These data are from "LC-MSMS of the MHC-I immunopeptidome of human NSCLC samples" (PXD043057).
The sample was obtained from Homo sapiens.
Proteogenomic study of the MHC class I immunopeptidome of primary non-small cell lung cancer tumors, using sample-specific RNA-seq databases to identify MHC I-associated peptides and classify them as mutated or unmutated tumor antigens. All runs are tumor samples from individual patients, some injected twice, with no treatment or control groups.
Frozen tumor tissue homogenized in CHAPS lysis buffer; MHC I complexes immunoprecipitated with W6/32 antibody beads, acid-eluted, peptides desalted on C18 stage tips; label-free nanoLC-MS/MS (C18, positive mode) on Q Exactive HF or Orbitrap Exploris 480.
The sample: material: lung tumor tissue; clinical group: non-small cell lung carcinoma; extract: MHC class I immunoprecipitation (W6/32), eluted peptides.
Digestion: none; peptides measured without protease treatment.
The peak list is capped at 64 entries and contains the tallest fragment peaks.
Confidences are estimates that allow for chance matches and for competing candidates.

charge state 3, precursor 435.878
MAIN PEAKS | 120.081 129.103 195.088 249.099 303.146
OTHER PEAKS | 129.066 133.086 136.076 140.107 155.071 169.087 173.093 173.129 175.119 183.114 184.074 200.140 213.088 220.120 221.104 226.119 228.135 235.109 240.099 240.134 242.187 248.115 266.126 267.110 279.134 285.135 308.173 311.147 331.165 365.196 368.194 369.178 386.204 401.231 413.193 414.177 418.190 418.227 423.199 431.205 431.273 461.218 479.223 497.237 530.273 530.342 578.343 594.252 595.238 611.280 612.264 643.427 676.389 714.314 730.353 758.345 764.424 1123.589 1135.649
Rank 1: QEKQDFVQHF [good, 90%]
Modified residues: none | Formula: C59H84N16O18 | Calculated mass: 1304.6149 Da | Matched intensity: 39% | Protein match: Farnesyl pyrophosphate synthase (FDPS, P14324) | Residues: 78-87
Peak identities:
imm F 120.08
b2-H2O 240.10
y2-H2O 285.14
y2 303.15
int VQH 365.20
b3-H2O 368.19
b3-NH3 369.18
b3 386.20
y3-H2O 413.19
y3-NH3 414.18
y3 431.21
b4-NH3 497.24
y4 530.27
b5-H2O 611.28
b5-NH3 612.26
b6-H2O 758.35